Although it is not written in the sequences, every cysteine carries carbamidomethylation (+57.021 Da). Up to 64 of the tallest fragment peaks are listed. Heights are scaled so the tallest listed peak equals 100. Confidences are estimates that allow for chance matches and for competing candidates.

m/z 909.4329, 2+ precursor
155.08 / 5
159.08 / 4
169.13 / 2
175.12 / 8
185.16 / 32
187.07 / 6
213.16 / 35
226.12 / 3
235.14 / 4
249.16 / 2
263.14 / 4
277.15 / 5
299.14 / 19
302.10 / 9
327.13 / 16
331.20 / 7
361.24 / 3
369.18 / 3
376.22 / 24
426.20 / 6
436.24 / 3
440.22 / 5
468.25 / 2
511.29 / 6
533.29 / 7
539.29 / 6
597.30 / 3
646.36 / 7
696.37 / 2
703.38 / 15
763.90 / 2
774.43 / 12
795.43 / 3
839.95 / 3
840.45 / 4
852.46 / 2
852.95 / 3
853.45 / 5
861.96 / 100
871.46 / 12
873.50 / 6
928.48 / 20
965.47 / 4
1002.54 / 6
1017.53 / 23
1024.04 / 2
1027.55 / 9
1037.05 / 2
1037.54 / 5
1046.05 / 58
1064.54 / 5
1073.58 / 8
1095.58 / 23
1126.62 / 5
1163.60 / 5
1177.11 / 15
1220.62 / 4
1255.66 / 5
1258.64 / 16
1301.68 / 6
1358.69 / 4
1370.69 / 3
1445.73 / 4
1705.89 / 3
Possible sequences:
1. GEDASGPMAEVAGIGDTLK (0.90)
Monoisotopic mass: 1816.8513 Da
Matched intensity: 11%
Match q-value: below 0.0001
Species: Cupriavidus metallidurans
Neutral mass: 1816.851 Da
Order taken from the database: G1-E2, P7-M8, A12-I14, G15-D16, T17-K19
Peak assignments:
* 159.08 = a2
* 187.07 = b2
* 302.10 = b3
* 361.24 = y3
* 533.29 = y5
* 774.43 = y8
* 873.50 = y9
* 1002.54 = y10
* 1073.58 = y11
* 1301.68 = y13
* 1358.69 = y14
* 1445.73 = y15
Likely also present: VIYYVGPVDPVRDEVVGPAGPTTATR [z=3] - y1 175.12, b2 213.16, b3 376.22, b4 539.29, y6 646.36, y9 871.46, y10 928.48, y11 1027.55, y12 1126.62, y13 1255.66, y14 1370.69

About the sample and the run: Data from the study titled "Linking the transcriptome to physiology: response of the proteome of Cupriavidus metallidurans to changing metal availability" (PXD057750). Sampled organism(s): Cupriavidus metallidurans CH34. Sample conditions: medium: Tris-buffered mineral salt medium with sodium gluconate. The digestion used trypsin. Run on Orbitrap Exploris 480, fragmented with HCD.